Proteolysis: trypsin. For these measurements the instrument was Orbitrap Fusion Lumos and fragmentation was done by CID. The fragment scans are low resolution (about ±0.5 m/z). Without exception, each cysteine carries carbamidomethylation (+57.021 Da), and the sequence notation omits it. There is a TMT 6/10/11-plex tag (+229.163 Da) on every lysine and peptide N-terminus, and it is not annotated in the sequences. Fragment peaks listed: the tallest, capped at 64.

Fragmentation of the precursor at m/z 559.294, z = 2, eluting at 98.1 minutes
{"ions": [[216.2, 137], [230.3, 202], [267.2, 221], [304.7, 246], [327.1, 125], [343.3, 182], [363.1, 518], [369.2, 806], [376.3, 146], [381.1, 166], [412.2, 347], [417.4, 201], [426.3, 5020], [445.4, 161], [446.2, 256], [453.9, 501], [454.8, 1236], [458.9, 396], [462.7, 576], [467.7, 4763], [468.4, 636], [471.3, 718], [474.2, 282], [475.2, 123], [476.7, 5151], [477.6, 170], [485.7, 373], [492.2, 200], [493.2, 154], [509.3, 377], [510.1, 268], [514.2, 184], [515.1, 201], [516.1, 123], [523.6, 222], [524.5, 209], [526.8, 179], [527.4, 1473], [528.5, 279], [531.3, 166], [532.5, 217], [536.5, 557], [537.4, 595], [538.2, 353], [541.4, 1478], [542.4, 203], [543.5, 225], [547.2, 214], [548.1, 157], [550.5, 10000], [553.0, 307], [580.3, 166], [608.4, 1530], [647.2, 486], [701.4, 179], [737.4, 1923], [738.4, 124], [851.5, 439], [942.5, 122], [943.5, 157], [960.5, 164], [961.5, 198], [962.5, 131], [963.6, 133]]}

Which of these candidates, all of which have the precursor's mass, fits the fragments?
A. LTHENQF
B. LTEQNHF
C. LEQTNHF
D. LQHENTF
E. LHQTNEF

D, LQHENTF. Count the b and y ions that match: 4 for A, 4 for B, 4 for C, 12 for D and 5 for E.

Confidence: 99%
Matched peaks: y2 (267.2), y3-H2O (363.1), b4²⁺ (369.2), b5²⁺ (426.3), b6-H2O²⁺ (467.7), b2 (471.3), b6²⁺ (476.7), precursor-H2O²⁺ (550.5), b3 (608.4), y5 (647.2), b4 (737.4), b4 M+1 (738.4), b5 (851.5)